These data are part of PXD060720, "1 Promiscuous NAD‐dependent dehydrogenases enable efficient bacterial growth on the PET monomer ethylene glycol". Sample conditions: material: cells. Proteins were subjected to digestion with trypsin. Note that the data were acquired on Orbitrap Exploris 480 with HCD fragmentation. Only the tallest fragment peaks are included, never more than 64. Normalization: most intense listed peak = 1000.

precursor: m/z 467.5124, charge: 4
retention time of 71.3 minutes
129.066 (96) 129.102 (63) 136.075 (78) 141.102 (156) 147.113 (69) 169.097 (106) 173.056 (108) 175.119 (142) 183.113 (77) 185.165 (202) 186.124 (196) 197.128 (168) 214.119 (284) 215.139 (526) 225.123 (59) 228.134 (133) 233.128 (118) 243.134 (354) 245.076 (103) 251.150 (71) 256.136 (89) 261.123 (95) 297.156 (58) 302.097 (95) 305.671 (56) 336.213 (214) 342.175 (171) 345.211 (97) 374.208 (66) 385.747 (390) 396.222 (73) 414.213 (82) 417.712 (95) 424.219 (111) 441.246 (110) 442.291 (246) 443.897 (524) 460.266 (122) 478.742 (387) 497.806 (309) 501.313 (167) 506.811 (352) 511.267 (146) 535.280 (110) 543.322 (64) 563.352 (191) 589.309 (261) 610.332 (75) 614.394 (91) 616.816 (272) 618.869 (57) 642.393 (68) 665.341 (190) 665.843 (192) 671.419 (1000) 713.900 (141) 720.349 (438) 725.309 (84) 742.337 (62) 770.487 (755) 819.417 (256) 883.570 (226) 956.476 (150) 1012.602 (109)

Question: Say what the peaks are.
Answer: 671.419 is y6, 770.487 is y7, 215.139 is EL-CO internal, 385.747 is y7++, 243.134 is EL internal, 506.811 is y9++, 497.806 is y9-H2O++, 214.119 is VN internal, 442.291 is y8++, 883.570 is y8, 336.213 is y6++, 186.124 is VN-CO internal, 563.352 is y10++, 342.175 is b4, 501.313 is y4, 713.900 is y13++, 228.134 is b3, 424.219 is b5-NH3, 441.246 is b5, 1012.602 is y9, 173.056 is GD internal, 245.076 is DE internal, 345.211 is y3, 129.066 is b2, 302.097 is GDE internal, 614.394 is y5, 725.309 is b8-NH3, 147.113 is y1, 129.102 is y1-H2O, 742.337 is b8, 225.123 is EL-H2O internal, 618.869 is y11-H2O++

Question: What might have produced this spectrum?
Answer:
- GAVNVGDELEIVGIRPTK (near certain)

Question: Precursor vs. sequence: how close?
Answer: Theoretical m/z = 467.5125, thus error = -0.3 ppm.

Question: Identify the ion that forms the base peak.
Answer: The signal at m/z 671.419 is annotated y6: the last 6 residues (GIRPTK), charge 1+.

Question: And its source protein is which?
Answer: Elongation factor Tu (tuf1, A1B002), residues 232 to 249.